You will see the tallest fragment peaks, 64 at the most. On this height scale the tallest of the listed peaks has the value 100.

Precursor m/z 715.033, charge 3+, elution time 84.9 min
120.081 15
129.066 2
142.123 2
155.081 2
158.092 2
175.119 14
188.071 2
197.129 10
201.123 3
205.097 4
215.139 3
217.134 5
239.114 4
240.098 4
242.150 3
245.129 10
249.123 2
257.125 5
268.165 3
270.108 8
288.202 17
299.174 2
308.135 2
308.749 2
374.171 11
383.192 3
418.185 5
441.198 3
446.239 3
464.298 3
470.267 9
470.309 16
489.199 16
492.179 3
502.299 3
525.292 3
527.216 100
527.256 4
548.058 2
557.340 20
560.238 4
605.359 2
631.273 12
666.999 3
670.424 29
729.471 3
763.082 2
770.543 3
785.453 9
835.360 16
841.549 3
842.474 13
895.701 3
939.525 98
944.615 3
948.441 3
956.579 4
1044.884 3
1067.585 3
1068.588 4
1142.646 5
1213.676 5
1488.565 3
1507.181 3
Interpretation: PFEDAAFGLQQPGDLSPVVR, probability 99%
Modified residues: none
Calculated mass: 2142.0746 Da
Backbone bonds with an ion: 15 of 19
Protein match: peptidylprolyl isomerase (THSYN_28850, A0A2K8UG46)
Location: 229-248
Taxon: Candidatus Thiodictyon
Neutral mass: 2142.077 Da
Stretches of unproven order: P1-F2, F7-G8, P17-V19
Matched peaks: {"120.08": "imm. F", "155.08": "internal PG", "158.09": "y1-17", "175.12": "y1", "197.13": "internal PV", "201.12": "internal LS", "205.10": "internal FG", "217.13": "a2", "242.15": "internal LQ", "245.13": "b2", "257.13": "internal QQ", "270.11": "internal PGD", "299.17": "internal GLQ", "374.17": "b3", "383.19": "internal PGDL", "446.24": "internal FGLQ", "470.27": "y9^2+", "470.31": "y4", "489.20": "b4", "525.29": "y10-18^2+", "557.34": "y5", "560.24": "b5", "631.27": "b6", "670.42": "y6", "785.45": "y7", "835.36": "b8", "842.47": "y8", "939.53": "y9", "948.44": "b9", "1067.59": "y10", "1068.59": "y10 isotope"}

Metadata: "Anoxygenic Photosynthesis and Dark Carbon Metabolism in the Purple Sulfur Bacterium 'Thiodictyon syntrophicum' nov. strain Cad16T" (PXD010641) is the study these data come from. Species sampled: Candidatus Thiodictyon syntrophicum str. Cad16. Experimental condition: strain: Cad16T; genome: GCA_002813775.1; material: cells from in situ dialysis bag culture; medium: autotrophic Pfennig's medium II; setting: Lake Cadagno chemocline, in situ. Proteins were proteolysed with trypsin. Instrument: Q Exactive; fragmentation: HCD.